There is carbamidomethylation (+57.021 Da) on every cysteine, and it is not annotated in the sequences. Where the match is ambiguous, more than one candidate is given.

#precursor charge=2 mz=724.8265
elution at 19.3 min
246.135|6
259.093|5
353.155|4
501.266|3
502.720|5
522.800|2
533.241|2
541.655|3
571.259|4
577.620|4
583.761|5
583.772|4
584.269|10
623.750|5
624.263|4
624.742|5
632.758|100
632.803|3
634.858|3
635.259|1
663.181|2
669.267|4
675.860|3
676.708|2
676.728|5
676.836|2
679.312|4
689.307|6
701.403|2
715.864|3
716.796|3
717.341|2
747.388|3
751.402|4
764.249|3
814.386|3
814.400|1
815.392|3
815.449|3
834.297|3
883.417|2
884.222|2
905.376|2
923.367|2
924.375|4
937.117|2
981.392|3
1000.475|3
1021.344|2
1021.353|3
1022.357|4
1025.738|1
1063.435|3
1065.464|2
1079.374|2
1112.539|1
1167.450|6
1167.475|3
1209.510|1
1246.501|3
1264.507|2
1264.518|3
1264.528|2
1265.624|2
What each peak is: y4 = 501.266 | y11-H3PO4^2 = 583.772 | y11-H2O^2 = 623.750 | y11^2 = 632.758 | y6 = 717.341 | y7 = 814.400 | y8-H3PO4 = 883.417 | y8 = 981.392 | y10 = 1167.450 | y11-H2O = 1246.501 | y11 = 1264.507
Ranked matches:
1) AIPADS[Phospho]PTDQEPK [90%]
Mods: phosphorylation on S6 | Molecular formula: C58H94N15O26P | Theoretical neutral mass: 1447.6232 Da | Bonds covered: 6 of 12 | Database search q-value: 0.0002 | Taxon: Homo sapiens | Observed mass: 1447.638 Da

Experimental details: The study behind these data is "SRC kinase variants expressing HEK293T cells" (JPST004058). Biological source: Homo sapiens. Conditions of this sample: strain: HEK293T; material: cell lysate; extract: TiO2 phosphopeptide enrichment. Digestion enzyme: trypsin.